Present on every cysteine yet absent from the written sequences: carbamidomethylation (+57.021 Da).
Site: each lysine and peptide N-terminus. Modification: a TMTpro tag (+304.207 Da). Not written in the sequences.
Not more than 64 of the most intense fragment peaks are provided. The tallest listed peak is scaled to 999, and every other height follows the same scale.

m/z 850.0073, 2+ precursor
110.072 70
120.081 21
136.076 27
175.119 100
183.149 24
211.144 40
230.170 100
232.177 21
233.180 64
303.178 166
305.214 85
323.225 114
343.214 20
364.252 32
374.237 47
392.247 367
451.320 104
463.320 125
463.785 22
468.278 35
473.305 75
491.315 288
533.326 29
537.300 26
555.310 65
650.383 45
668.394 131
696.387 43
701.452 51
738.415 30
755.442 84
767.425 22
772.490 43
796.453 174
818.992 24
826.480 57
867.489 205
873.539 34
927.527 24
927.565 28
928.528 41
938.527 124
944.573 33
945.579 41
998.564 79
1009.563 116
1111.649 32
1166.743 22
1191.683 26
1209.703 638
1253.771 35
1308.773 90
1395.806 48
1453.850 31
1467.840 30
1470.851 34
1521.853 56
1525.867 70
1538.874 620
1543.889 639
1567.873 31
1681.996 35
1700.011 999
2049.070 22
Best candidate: SVPLATAPLIEQR
Estimated probability: 0.99
Lower-ranked matches: none
PTMs: only the fixed ones
Chemical formula: C70[13C]7H132N18[15N]2O22
Theoretical neutral mass: 1698.0001 Da
Mass error: -0.0 ppm
Share of listed intensity explained: 25%
Cleavages seen: 9 of 12
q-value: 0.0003
Protein match: Coatomer subunit gamma (COPG1, A0A9F5N478)
Protein positions: 578-590
Measured neutral mass: 1698.000 Da
Order not fixed by the main ion series: P8-E11
Ion assignments: b1 (392.247); b2 (491.315); y2 (303.178); a2 (463.320); y1 (175.119); whole tag (305.214); y6 (755.442); y9 (998.564); b2-H2O (473.305); y7 (826.480); b4 (701.452); b5 (772.490); b6 (873.539); b7 (944.573); a1 (364.252); y10 (1111.649); y6-NH3 (738.415); y11-NH3 (1191.683); y8 (927.527)

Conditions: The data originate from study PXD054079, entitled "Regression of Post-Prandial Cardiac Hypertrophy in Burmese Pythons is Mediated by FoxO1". The sample comes from Python bivittatus. Sample details: material: heart ventricle tissue; mixed: pooled feeding timepoints (TMT multiplex). Enzyme: trypsin. The experiment used Q Exactive HF-X as its mass spectrometer. The peak lists were processed by MaxQuant, which moves fragments of known charge to their 1+ m/z.